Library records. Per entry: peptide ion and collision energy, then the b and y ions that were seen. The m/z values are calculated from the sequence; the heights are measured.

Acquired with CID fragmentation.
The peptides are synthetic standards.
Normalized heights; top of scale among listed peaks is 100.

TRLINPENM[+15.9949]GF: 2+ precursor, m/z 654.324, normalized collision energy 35
1) 223.11, 2% = y(2)
2) 258.16, 3% = b(2)
3) 348.21, 1% = b(6)(2+)
4) 370.14, 5% = y(3)
5) 371.24, 2% = b(3)
6) 412.73, 1% = b(7)(2+)
7) 469.76, 2% = b(8)(2+)
8) 484.19, 56% = y(4)
9) 484.32, 56% = b(4)
10) 543.27, 27% = b(9)(2+)
11) 571.78, 14% = b(10)(2+)
12) 598.37, 100% = b(5)
13) 613.23, 4% = y(5)
14) 695.42, 1% = b(6)
15) 710.28, 84% = y(6)
16) 824.32, 47% = y(7)
17) 824.46, 47% = b(7)
18) 937.41, 1% = y(8)
19) 938.51, 8% = b(8)
20) 1050.49, 5% = y(9)
21) 1085.54, 3% = b(9)
22) 1142.56, 1% = b(10)

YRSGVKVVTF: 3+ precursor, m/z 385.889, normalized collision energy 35
1) 166.09, 25% = y(1)
2) 204.11, 1% = b(3)(2+)
3) 232.62, 1% = b(4)(2+)
4) 267.13, 3% = y(2)
5) 282.15, 1% = b(5)(2+)
6) 297.19, 1% = y(5)(2+)
7) 320.17, 2% = b(2)
8) 346.20, 1% = b(6)(2+)
9) 366.20, 1% = y(3)
10) 395.73, 1% = b(7)(2+)
11) 407.20, 1% = b(3)
12) 418.75, 1% = y(8)(2+)
13) 445.27, 7% = b(8)(2+)
14) 464.23, 1% = b(4)
15) 465.27, 1% = y(4)
16) 495.79, 100% = b(9)(2+)
17) 563.29, 2% = b(5)
18) 593.37, 1% = y(5)
19) 691.39, 1% = b(6)
20) 692.43, 1% = y(6)
21) 749.46, 1% = y(7)
22) 790.46, 1% = b(7)

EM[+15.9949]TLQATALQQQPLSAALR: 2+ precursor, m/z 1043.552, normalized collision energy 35
1) 359.24, 5% = y(3)
2) 378.13, 1% = b(3)
3) 430.28, 7% = y(4)
4) 491.22, 1% = b(4)
5) 492.29, 1% = y(9)(2+)
6) 517.31, 15% = y(5)
7) 556.31, 1% = y(10)(2+)
8) 619.28, 2% = b(5)
9) 630.39, 2% = y(6)
10) 690.31, 4% = b(6)
11) 727.45, 100% = y(7)
12) 734.42, 1% = y(14)(2+)
13) 791.36, 5% = b(7)
14) 798.45, 3% = y(15)(2+)
15) 854.99, 2% = y(16)(2+)
16) 855.50, 43% = y(8)
17) 862.40, 9% = b(8)
18) 905.51, 2% = y(17)(2+)
19) 975.48, 15% = b(9)
20) 979.03, 2% = y(18)(2+)
21) 983.56, 36% = y(9)
22) 1103.54, 9% = b(10)
23) 1111.62, 56% = y(10)
24) 1224.71, 36% = y(11)
25) 1231.60, 14% = b(11)
26) 1295.74, 29% = y(12)
27) 1359.66, 27% = b(12)
28) 1396.79, 26% = y(13)
29) 1456.71, 1% = b(13)
30) 1467.83, 16% = y(14)
31) 1569.79, 6% = b(14)
32) 1595.89, 9% = y(15)
33) 1656.83, 4% = b(15)
34) 1708.97, 1% = y(16)
35) 1727.86, 5% = b(16)
36) 1798.90, 3% = b(17)
37) 1810.02, 1% = y(17)
38) 1911.98, 3% = b(18)

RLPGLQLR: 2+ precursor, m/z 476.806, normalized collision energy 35
1) 175.12, 22% = y(1)
2) 269.18, 2% = b(5)(2+)
3) 270.19, 18% = b(2)
4) 288.20, 3% = y(2)
5) 333.21, 5% = b(6)(2+)
6) 342.21, 19% = y(6)(2+)
7) 367.25, 1% = b(3)
8) 389.75, 3% = b(7)(2+)
9) 398.76, 7% = y(7)(2+)
10) 416.26, 3% = y(3)
11) 424.27, 11% = b(4)
12) 529.35, 3% = y(4)
13) 537.35, 23% = b(5)
14) 586.37, 6% = y(5)
15) 665.41, 46% = b(6)
16) 683.42, 100% = y(6)
17) 778.49, 35% = b(7)
18) 796.50, 52% = y(7)

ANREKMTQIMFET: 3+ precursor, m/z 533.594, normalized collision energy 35
1) 186.09, 1% = b(2)
2) 236.12, 1% = b(4)(2+)
3) 249.11, 1% = y(2)
4) 300.17, 1% = b(5)(2+)
5) 342.19, 1% = b(3)
6) 365.69, 2% = b(6)(2+)
7) 396.18, 2% = y(3)
8) 416.21, 1% = b(7)(2+)
9) 471.23, 2% = b(4)
10) 480.24, 3% = b(8)(2+)
11) 527.22, 1% = y(4)
12) 536.78, 2% = b(9)(2+)
13) 599.33, 2% = b(5)
14) 602.30, 18% = b(10)(2+)
15) 629.30, 1% = y(10)(2+)
16) 640.30, 1% = y(5)
17) 675.84, 15% = b(11)(2+)
18) 707.35, 1% = y(11)(2+)
19) 730.37, 1% = b(6)
20) 740.36, 100% = b(12)(2+)
21) 764.37, 1% = y(12)(2+)
22) 768.36, 1% = y(6)
23) 831.41, 1% = b(7)
24) 869.41, 1% = y(7)
25) 959.47, 1% = b(8)
26) 1000.45, 1% = y(8)
27) 1072.56, 1% = b(9)

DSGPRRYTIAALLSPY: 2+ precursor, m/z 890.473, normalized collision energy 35
1) 279.13, 2% = y(2)
2) 357.14, 1% = b(4)
3) 366.17, 1% = y(3)
4) 467.23, 1% = b(8)(2+)
5) 479.25, 1% = y(4)
6) 513.24, 1% = b(5)
7) 523.77, 1% = b(9)(2+)
8) 559.29, 1% = b(10)(2+)
9) 592.33, 1% = y(5)
10) 594.81, 2% = b(11)(2+)
11) 651.35, 3% = b(12)(2+)
12) 663.37, 1% = y(6)
13) 669.34, 1% = b(6)
14) 707.89, 4% = b(13)(2+)
15) 712.41, 1% = y(12)(2+)
16) 734.41, 1% = y(7)
17) 751.41, 9% = b(14)(2+)
18) 760.93, 1% = y(13)(2+)
19) 789.44, 2% = y(14)(2+)
20) 799.94, 3% = b(15)(2+)
21) 832.96, 100% = y(15)(2+)
22) 847.49, 1% = y(8)
23) 933.45, 1% = b(8)
24) 948.54, 1% = y(9)
25) 1046.54, 1% = b(9)
26) 1111.60, 1% = y(10)
27) 1117.57, 1% = b(10)
28) 1188.61, 1% = b(11)
29) 1267.70, 1% = y(11)
30) 1301.70, 1% = b(12)
31) 1414.78, 1% = b(13)
32) 1423.81, 1% = y(12)
33) 1501.81, 1% = b(14)
34) 1598.86, 1% = b(15)

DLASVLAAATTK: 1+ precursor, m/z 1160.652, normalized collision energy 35
1) 349.21, 7% = y(3)
2) 387.19, 3% = b(4)
3) 420.25, 35% = y(4)
4) 486.26, 10% = b(5)
5) 491.28, 63% = y(5)
6) 562.32, 62% = y(6)
7) 599.34, 22% = b(6)
8) 670.38, 51% = b(7)
9) 675.40, 68% = y(7)
10) 741.41, 85% = b(8)
11) 774.47, 18% = y(8)
12) 812.45, 79% = b(9)
13) 861.50, 37% = y(9)
14) 913.50, 25% = b(10)
15) 932.54, 26% = y(10)
16) 1014.55, 6% = b(11)
17) 1045.63, 100% = y(11)